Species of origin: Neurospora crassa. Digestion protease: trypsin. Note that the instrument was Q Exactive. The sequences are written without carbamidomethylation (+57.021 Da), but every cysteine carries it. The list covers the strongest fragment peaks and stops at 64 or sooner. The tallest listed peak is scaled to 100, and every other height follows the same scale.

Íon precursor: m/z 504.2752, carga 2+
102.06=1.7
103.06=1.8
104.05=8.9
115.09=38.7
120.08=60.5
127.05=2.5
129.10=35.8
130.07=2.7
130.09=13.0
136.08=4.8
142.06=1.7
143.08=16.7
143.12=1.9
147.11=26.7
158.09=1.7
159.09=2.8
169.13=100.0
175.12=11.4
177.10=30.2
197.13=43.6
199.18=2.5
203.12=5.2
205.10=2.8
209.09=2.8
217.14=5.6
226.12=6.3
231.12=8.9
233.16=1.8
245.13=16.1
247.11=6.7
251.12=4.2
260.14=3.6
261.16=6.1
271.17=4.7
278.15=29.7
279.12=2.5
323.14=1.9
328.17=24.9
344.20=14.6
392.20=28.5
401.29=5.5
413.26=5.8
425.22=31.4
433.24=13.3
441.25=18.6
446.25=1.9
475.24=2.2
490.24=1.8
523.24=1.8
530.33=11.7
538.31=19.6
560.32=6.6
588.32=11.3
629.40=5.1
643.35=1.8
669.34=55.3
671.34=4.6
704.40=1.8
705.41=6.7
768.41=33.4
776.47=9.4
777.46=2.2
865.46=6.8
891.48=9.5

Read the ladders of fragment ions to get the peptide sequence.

At charge 2+, a precursor m/z of 504.2752 gives a neutral mass of 1006.536 Da.

In the y series, reading runs from the C-terminus and begins at water plus a proton (19.018):
y1 147.11: +128.09 = K
y2 278.15: +131.04 = M
y3 425.22: +147.07 = F
y4 538.31: +113.09 = L/I
y5 669.34: +131.03 = M
y6 768.41: +99.07 = V
Remaining mass between the last y ion and MH+: 239.13 = an unresolved gap

Together the steps give <gap 239.13>VMLFMK, with each open stretch written as its mass. Mass does not tell L from I, so L stands for either.

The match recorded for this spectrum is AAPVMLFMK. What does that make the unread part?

AAP accounts for the 239.13 gap (calc. 239.127).
Peptide mass: 1006.534 Da (calculated).

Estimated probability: 0.99
Peak identities:
147.11,y1
278.15,y2
425.22,y3
538.31,y4
669.34,y5
768.41,y6
433.24,y7++
143.08,b2
129.10,y1-H2O
130.09,y1-NH3
260.14,y2-H2O
115.09,a2
169.13,internal PV-CO
197.13,internal PV
203.12,internal VM-CO
217.14,internal ML-CO
231.12,internal VM
233.16,internal LF-CO
245.13,internal ML
251.12,internal FM-CO
261.16,internal LF
279.12,internal FM
328.17,internal PVM
344.20,internal VML
392.20,internal MLF
441.25,internal PVML
523.24,internal MLFM
588.32,internal PVMLF
104.05,Imm-M
120.08,Imm-F